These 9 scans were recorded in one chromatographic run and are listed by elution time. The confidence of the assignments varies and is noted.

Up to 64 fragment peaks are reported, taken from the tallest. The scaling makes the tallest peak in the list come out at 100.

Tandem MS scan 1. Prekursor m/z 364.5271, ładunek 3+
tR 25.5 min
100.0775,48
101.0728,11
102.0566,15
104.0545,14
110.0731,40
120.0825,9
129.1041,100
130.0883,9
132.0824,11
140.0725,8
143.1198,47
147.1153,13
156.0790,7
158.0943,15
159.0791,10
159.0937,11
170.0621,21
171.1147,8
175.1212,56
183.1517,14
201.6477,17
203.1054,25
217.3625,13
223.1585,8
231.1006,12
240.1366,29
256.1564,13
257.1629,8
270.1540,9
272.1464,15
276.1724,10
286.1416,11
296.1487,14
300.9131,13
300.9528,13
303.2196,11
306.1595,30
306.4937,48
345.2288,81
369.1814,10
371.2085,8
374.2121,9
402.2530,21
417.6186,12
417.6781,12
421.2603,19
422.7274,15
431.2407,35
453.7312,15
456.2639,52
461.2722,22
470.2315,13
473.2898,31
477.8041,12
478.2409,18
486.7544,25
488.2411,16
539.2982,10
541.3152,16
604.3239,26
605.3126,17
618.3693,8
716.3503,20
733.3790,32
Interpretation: TEKEMQGIR [high]
Fragment annotation: 101.0728 immonium Q, 102.0566 immonium E, 104.0545 immonium M, 158.0943 y1-NH3, 175.1212 y1, 203.1054 a2, 231.1006 b2, 345.2288 y3, 422.7274 y7-NH3^2, 431.2407 y7^2, 456.2639 y4-NH3, 470.2315 b4-H2O, 473.2898 y4, 486.7544 y8-H2O^2, 488.2411 b4, 716.3503 y6-NH3, 733.3790 y6

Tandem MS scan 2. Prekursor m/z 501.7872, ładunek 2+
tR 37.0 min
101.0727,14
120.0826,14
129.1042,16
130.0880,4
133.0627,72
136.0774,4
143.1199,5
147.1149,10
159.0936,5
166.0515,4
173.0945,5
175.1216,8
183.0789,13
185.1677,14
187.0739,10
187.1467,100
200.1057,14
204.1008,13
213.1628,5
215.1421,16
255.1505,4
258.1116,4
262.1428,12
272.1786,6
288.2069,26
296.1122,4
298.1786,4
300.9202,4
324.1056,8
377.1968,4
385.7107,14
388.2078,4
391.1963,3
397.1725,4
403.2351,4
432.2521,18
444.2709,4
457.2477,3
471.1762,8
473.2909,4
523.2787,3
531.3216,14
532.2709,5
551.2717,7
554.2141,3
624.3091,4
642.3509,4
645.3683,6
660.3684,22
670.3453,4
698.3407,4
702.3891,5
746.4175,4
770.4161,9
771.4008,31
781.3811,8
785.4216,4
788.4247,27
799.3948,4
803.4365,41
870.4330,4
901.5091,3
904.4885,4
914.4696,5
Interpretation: TLQEVGLDK [fairly high]
Fragment annotation: 101.0727 immonium Q, 129.1042 y1-H2O, 130.0880 y1-NH3, 147.1149 y1, 187.1467 a2, 215.1421 b2, 262.1428 y2, 385.7107 y7-H2O^2, 432.2521 y4, 531.3216 y5, 642.3509 y6-H2O, 660.3684 y6, 770.4161 y7-H2O, 771.4008 y7-NH3, 788.4247 y7, 901.5091 y8
Apparently also in the isolation window: AQGTLEDLR, 2+, precursor 501.77. Ions: 175.1216 y1, 200.1057 b2, 288.2069 y2, 403.2351 y3, 645.3683 y5, 746.4175 y6, 803.4365 y7

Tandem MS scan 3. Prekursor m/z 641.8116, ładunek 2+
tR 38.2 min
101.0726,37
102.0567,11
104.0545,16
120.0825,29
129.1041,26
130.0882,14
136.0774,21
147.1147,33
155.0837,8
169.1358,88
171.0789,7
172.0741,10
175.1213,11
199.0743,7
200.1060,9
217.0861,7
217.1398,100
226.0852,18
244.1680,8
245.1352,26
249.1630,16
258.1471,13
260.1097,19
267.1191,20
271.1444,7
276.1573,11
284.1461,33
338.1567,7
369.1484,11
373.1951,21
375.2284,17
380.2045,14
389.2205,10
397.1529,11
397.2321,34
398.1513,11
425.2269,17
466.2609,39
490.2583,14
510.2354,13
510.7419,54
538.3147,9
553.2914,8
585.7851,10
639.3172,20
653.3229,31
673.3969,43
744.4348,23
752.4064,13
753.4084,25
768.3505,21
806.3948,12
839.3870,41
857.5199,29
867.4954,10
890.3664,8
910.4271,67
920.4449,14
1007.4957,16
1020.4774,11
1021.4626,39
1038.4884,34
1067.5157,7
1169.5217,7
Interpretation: LMQAADYDVEK [high]
Fragment annotation: 101.0726 immonium Q, 102.0567 immonium E, 104.0545 immonium M, 129.1041 y1-H2O, 130.0882 y1-NH3, 136.0774 immonium Y, 147.1147 y1, 200.1060 QA internal, 217.1398 a2, 245.1352 b2, 258.1471 y2-H2O, 260.1097 MQ internal, 271.1444 QAA internal, 276.1573 y2, 373.1951 b3, 375.2284 y3, 490.2583 y4, 510.7419 y9-H2O^2, 653.3229 y5, 768.3505 y6, 839.3870 y7, 910.4271 y8, 1020.4774 y9-H2O, 1021.4626 y9-NH3, 1038.4884 y9, 1169.5217 y10

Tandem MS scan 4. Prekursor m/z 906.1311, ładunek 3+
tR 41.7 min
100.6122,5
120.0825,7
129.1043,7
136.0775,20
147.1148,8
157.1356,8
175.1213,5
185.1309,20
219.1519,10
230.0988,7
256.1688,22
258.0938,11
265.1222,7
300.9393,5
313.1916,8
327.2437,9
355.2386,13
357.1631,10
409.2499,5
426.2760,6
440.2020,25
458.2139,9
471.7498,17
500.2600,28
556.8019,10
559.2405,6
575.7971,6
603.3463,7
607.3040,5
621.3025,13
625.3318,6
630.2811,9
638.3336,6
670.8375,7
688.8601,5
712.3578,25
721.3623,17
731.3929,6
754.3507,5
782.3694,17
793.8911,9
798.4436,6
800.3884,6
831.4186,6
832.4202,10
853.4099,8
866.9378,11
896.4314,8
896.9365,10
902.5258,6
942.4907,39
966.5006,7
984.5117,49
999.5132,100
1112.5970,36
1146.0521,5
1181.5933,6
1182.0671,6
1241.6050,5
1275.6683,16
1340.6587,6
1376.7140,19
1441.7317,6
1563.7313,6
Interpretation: IAAVAKEDGEPC(cam)VTYIGPNGAGHYVK [high]
Fragment annotation: 129.1043 y1-H2O, 136.0775 immonium Y, 147.1148 y1, 157.1356 a2, 185.1309 b2, 230.0988 PC(cam)-CO internal, 256.1688 b3, 258.0938 PC(cam) internal, 265.1222 TY internal, 313.1916 AAVA internal, 327.2437 a4, 355.2386 b4, 357.1631 PC(cam)V internal, 409.2499 y3, 426.2760 b5, 458.2139 PC(cam)VT internal, 471.7498 y9^2, 500.2600 y10^2, 556.8019 y11^2, 621.3025 b12^2, 638.3336 y12^2, 670.8375 b13^2, 688.8601 y13^2, 712.3578 b14-H2O^2, 721.3623 b14^2, 731.3929 y7, 793.8911 b15-H2O^2, 798.4436 b8, 866.9378 y16^2, 942.4907 y9, 966.5006 b10-H2O, 984.5117 b10, 999.5132 y10, 1112.5970 y11, 1146.0521 y21^2, 1241.6050 b12, 1275.6683 y12, 1340.6587 b13, 1376.7140 y13

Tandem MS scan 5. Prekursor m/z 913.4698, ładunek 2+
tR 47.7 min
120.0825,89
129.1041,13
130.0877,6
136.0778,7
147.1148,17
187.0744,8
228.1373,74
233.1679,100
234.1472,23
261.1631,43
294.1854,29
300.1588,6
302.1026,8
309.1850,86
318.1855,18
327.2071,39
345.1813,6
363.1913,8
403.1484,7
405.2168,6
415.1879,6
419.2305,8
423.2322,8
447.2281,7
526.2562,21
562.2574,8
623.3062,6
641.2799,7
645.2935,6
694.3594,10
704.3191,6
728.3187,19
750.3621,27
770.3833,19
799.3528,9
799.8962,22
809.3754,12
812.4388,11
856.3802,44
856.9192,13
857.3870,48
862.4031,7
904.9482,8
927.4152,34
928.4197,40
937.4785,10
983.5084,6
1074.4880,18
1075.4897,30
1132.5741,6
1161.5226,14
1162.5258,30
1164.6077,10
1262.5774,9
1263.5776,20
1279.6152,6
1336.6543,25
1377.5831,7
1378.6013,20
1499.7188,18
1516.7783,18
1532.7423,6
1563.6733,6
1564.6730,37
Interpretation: INVYGDNLKDAAEEFK [fairly high]
Fragment annotation: 120.0825 immonium F, 129.1041 y1-H2O, 130.0877 y1-NH3, 136.0778 immonium Y, 147.1148 y1, 228.1373 b2, 294.1854 y2, 327.2071 b3, 405.2168 y3-H2O, 423.2322 y3, 623.3062 y5, 645.2935 b6-NH3, 750.3621 y13^2, 799.8962 y14^2, 809.3754 y7, 856.9192 y15^2, 904.9482 prec-NH3^2, 937.4785 y8, 1132.5741 b10, 1164.6077 y10, 1279.6152 y11, 1336.6543 y12, 1499.7188 y13, 1532.7423 b14

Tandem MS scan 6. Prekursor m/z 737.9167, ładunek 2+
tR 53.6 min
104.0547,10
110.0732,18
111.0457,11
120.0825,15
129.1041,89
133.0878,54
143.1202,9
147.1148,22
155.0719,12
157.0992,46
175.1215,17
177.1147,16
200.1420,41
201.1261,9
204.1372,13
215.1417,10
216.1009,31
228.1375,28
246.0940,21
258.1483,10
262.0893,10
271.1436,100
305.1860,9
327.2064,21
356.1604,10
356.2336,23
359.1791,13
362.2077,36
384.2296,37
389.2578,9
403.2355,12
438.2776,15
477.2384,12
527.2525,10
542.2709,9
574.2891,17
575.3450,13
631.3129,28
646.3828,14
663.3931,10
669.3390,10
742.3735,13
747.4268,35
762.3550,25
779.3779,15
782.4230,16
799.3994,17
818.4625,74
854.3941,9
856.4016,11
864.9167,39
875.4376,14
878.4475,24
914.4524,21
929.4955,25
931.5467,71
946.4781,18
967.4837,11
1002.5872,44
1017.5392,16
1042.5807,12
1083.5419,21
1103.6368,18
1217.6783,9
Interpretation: GVTNTAIATAWITR [high]
Fragment annotation: 129.1041 a2, 157.0992 b2, 175.1215 y1, 258.1483 b3, 359.1791 TAW internal, 389.2578 y3, 527.2525 b6-NH3, 747.4268 y6, 818.4625 y7, 931.5467 y8, 1002.5872 y9, 1103.6368 y10, 1217.6783 y11

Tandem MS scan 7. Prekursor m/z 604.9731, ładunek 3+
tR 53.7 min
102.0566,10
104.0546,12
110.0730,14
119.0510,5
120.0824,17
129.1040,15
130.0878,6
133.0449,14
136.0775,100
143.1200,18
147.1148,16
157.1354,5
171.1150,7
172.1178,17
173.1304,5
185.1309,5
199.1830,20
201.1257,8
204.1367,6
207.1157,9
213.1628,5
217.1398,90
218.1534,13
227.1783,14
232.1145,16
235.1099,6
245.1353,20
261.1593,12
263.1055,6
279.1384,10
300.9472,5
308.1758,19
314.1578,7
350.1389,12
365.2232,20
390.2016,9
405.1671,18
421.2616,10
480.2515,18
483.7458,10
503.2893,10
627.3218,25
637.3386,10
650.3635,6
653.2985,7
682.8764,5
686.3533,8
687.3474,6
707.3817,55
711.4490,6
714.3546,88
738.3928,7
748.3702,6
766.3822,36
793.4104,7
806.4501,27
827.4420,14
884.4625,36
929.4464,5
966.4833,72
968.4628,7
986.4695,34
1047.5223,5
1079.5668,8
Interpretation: LGHLSEEYGLSFDFAK [high]
Fragment annotation: 102.0566 immonium E, 110.0730 immonium H, 120.0824 immonium F, 129.1040 y1-H2O, 130.0878 y1-NH3, 136.0775 immonium Y, 143.1200 a2, 147.1148 y1, 171.1150 b2, 201.1257 y2-NH3, 207.1157 SF-CO internal, 218.1534 y2, 232.1145 y4-NH3^2, 235.1099 SF internal, 263.1055 FD internal, 308.1758 b3, 350.1389 EYG internal, 365.2232 y3, 421.2616 b4, 480.2515 y4, 627.3218 y5, 637.3386 b6, 714.3546 y6, 738.3928 a7, 748.3702 b7-H2O, 766.3822 b7, 827.4420 y7, 884.4625 y8, 929.4464 b8, 968.4628 b9-H2O, 986.4695 b9, 1047.5223 y9

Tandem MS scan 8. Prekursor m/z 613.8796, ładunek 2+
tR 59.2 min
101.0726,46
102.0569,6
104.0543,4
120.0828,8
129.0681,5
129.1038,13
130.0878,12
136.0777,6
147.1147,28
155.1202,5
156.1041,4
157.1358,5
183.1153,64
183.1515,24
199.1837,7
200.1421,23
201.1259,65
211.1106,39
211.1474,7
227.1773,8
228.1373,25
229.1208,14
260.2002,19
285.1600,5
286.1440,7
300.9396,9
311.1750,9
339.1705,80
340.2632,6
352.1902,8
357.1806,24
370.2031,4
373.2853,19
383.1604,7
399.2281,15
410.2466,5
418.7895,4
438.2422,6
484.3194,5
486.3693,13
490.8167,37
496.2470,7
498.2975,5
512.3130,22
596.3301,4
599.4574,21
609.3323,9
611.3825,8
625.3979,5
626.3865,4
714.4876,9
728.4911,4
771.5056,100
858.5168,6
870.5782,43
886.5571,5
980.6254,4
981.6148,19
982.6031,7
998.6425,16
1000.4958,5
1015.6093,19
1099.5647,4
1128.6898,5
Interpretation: EVQVGDLLLIK [high]
Fragment annotation: 101.0726 immonium Q, 102.0569 a1, 129.1038 y1-H2O, 130.0878 y1-NH3, 147.1147 y1, 199.1837 LL-CO internal, 200.1421 VQ-CO internal, 201.1259 a2, 211.1106 b2-H2O, 227.1773 LL internal, 228.1373 VQ internal, 229.1208 b2, 260.2002 y2, 285.1600 QVG internal, 286.1440 GDL internal, 339.1705 b3-H2O, 340.2632 LLL internal, 357.1806 b3, 373.2853 y3, 399.2281 GDLL internal, 438.2422 b4-H2O, 486.3693 y4, 490.8167 y9-H2O^2, 496.2470 b5-NH3, 599.4574 y5, 714.4876 y6, 771.5056 y7, 870.5782 y8, 980.6254 y9-H2O, 981.6148 y9-NH3, 998.6425 y9

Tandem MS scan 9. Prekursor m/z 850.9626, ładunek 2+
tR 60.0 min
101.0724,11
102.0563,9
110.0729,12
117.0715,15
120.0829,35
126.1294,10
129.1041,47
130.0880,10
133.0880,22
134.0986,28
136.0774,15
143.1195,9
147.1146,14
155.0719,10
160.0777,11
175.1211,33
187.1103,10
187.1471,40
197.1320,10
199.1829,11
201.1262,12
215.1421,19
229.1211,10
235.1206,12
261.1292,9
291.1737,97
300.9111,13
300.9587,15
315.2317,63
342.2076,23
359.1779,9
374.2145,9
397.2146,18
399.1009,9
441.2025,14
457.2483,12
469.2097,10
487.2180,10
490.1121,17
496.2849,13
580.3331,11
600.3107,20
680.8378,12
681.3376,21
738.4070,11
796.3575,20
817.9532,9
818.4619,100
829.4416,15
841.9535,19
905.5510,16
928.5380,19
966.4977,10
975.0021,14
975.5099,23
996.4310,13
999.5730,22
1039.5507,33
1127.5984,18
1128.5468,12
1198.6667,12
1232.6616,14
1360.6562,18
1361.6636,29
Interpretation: (pyro)-QAIRDNDILYVLER [low]
Fragment annotation: 101.0724 immonium Q, 102.0563 immonium E, 136.0774 immonium Y, 175.1211 y1, 681.3376 b6, 796.3575 b7, 841.9535 prec-H2O^2, 905.5510 y7

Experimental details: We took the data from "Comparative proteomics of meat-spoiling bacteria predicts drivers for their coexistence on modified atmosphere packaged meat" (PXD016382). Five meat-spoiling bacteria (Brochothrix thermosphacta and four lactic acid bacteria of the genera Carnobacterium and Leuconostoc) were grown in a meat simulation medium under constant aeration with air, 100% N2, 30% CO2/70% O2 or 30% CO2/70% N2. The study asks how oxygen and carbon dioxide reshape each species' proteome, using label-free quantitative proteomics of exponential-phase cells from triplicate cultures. Sample conditions: material: bacterial cells; medium: meat simulation medium; time: exponential growth phase. Enzymatic digestion was performed using trypsin. Fragmentation was carried out by HCD, with Q Exactive HF-X as the instrument.